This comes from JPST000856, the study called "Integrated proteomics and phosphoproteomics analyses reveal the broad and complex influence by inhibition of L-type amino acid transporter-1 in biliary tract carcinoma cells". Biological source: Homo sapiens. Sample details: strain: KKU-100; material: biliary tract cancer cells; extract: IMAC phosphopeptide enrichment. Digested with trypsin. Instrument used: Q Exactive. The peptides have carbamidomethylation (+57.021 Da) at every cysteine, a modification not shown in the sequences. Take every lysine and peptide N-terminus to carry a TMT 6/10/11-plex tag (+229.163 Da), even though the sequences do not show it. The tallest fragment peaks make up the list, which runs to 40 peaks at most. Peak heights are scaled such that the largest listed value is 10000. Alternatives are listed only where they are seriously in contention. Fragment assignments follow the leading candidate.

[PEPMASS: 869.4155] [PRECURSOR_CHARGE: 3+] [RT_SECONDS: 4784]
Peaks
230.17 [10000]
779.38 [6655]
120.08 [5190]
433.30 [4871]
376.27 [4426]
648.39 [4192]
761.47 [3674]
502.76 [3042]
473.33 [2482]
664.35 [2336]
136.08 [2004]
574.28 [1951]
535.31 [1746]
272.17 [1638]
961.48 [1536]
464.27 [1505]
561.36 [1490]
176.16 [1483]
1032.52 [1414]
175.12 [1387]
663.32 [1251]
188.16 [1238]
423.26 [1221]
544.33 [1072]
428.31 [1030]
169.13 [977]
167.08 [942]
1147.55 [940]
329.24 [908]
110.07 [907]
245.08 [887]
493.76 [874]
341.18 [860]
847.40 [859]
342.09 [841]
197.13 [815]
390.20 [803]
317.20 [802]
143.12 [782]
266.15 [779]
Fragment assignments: imm. F 120.08, intact tag 230.17, internal ED 245.08, b1 317.20, y1 376.27, y2 433.30, b2 464.27, b3 535.31, y3-17 544.33, y3 561.36, y4 648.39, b4 664.35, y5 761.47, b5 779.38, b7-98 961.48, b8-98 1032.52, b9-98 1147.55
Candidates, best first:
1) SFAEDIS(ph)ADEDDQILSQGK (confidence 0.99)
Mods: phosphorylation on S7 | Calculated monoisotopic mass: 2605.2202 Da | Error: +1.7 ppm | Cleavages seen: 10 of 18 | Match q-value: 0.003 | Source protein: Ribosomal RNA processing protein 1 homolog B (RRP1B, Q14684) | Protein positions: 344-362 | Observed mass: 2605.225 Da | Specificity: one end was not made by the enzyme